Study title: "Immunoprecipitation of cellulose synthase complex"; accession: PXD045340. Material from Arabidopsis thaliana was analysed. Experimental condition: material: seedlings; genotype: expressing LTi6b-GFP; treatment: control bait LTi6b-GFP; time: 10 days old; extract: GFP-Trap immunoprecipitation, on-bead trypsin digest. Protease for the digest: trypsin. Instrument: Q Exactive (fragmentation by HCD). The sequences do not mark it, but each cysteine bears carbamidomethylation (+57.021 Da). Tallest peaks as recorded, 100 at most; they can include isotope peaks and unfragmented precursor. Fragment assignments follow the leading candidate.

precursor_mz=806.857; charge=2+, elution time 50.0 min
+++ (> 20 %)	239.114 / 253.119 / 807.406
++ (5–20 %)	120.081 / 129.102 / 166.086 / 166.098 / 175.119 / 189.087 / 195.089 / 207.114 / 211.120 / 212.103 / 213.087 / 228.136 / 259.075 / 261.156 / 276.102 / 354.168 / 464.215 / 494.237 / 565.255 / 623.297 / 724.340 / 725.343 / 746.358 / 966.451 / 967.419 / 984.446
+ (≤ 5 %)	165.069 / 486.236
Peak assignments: imm F (120.081), y1 (166.086), int TS (189.087), a2 (211.120), b2 (239.114), y2 (253.119), int QM[Oxidation] (276.102), y3 (354.168), y4-H2O (464.215), b5 (494.237), b6-H2O (623.297), b7-H2O (724.340), b7-H2O iso1 (725.343), b9-H2O (966.451), b9-NH3 (967.419), b9 (984.446)
Shortlist: {"HTPGTFTNQM[Oxidation]QTSF": "90%"}
Modified residues: oxidation on M10; Calculated mass: 1611.6988 Da; Explained intensity: 67%; Backbone bonds with an ion: 6 of 13; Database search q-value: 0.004; Precursor neutral mass: 1611.699 Da; Peptide ends: one end was not made by the enzyme; Order not shown by the fragments: H1-T2, P3-T5, F6-Q9, M10-Q11